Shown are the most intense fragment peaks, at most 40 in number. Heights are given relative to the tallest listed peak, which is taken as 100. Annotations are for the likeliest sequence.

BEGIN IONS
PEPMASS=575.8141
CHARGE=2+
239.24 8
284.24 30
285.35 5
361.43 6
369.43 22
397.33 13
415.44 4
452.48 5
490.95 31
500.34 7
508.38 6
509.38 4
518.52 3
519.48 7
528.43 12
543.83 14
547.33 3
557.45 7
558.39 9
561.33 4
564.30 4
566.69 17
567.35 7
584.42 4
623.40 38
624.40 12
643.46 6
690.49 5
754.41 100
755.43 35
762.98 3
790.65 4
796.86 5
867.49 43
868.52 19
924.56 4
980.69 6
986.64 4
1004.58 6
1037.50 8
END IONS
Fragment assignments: 284.24: b3; 361.43: y3; 369.43: a4; 397.33: b4; 490.95: y8 2+; 500.34: a5; 508.38: y4; 519.48: y9 2+; 528.43: b5; 566.69: precursor-H2O 2+; 623.40: y5; 624.40: y5 isotope; 643.46: b6; 754.41: y6; 755.43: y6 isotope; 867.49: y7; 868.52: y7 isotope; 980.69: y8; 986.64: b9-H2O; 1004.58: b9; 1037.50: y9
Top candidate: LGLLMDM[Oxidation]TLK
Estimated confidence: 99%
Modifications: oxidation on M7; Precursor error: -0.1 ppm; Share of listed intensity explained: 81%; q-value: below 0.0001; Measured neutral mass: 1149.614 Da; Order not fixed by the main ion series: T8-L9

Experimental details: The digest was prepared with trypsin. Fragment m/z values are accurate only to about 0.5.